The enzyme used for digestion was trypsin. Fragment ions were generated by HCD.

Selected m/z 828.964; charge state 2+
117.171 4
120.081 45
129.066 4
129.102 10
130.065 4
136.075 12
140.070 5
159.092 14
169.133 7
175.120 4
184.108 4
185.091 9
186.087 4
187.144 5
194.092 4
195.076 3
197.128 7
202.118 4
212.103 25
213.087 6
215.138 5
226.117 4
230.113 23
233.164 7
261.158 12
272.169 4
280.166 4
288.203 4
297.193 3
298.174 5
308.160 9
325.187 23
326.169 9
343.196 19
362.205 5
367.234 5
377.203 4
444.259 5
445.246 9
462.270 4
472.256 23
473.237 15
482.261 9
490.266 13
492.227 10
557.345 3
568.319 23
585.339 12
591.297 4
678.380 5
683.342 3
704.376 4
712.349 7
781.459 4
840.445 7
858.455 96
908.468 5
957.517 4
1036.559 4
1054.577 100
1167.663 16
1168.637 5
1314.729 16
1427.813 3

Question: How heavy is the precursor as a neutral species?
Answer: 1655.913 Da; that is (m/z − 1.00728) times 2.

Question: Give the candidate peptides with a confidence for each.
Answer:
  QTIFLPVPGLVDTEK (0.99)

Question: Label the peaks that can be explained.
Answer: 377.203 -> y3+ | 492.227 -> y4+ | 591.297 -> y5+ | 704.376 -> y6+ | 858.455 -> y8+ | 957.517 -> y9+ | 1054.577 -> y10+ | 1167.663 -> y11+ | 1314.729 -> y12+ | 1427.813 -> y13+ | 230.113 -> b2+ | 343.196 -> b3+ | 490.266 -> b4+ | 129.102 -> y1-H2O+ | 840.445 -> y8-H2O+ | 1036.559 -> y10-H2O+ | 212.103 -> b2-H2O+ | 213.087 -> b2-NH3+ | 325.187 -> b3-H2O+ | 326.169 -> b3-NH3+ | 472.256 -> b4-H2O+ | 473.237 -> b4-NH3+ | 585.339 -> b5-H2O+ | 781.459 -> b7-H2O+ | 202.118 -> a2+ | 462.270 -> a4+ | 169.133 -> int PV-CO | 187.144 -> int TI-CO | 197.128 -> int PV | 215.138 -> int TI | 233.164 -> int IF-CO | 261.158 -> int IF | 362.205 -> int TIF | 367.234 -> int VPGL | 482.261 -> int PGLVD | 120.081 -> F immonium

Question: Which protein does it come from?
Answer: Proteasomal ATPase second OB domain-containing protein (PANT1444_LOCUS8046, A0A7S0EHA5, Phaeocystis antarctica), residues 159 to 173.